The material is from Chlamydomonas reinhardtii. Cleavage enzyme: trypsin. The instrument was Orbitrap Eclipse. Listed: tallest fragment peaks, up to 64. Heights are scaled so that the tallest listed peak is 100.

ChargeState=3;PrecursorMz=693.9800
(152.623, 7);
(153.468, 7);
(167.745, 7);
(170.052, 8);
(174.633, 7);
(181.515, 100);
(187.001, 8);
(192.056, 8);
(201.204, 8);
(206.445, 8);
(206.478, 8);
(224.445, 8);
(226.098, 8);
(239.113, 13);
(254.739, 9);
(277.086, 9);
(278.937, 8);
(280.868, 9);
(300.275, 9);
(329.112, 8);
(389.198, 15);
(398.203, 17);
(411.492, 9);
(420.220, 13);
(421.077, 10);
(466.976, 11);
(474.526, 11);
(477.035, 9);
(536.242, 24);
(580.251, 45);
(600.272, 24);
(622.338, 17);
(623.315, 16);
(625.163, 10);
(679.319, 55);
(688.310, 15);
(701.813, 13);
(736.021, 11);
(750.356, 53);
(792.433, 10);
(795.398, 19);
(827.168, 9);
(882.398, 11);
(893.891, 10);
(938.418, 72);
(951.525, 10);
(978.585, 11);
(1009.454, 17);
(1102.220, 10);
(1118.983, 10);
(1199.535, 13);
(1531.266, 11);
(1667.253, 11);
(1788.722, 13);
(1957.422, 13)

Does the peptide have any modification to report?
Yes, it carries oxidation on M9 and carbamidomethylation on C16.

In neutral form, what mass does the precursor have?
(m/z − 1.00728) × 3 = 2078.918 Da.

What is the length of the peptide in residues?
A total of 20 residues.

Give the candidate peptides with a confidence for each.
THTSPVTAM[+15.9949]EAGMAVC[+57.0215]TSGR
Estimated probability: 0.99
Other contenders: none close

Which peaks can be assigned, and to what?
239.113 b(2)
277.086 int. M[+15.9949]E
389.198 b(8)-H2O 2+
398.203 b(8) 2+
420.220 y(4)
536.242 b(10) 2+
580.251 y(5)
600.272 b(12) 2+
623.315 b(6)
679.319 y(6)
688.310 precursor-NH3 3+
750.356 y(7)
795.398 b(8)
938.418 y(9)
1009.454 y(10)
1199.535 b(12)

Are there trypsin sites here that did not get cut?
None.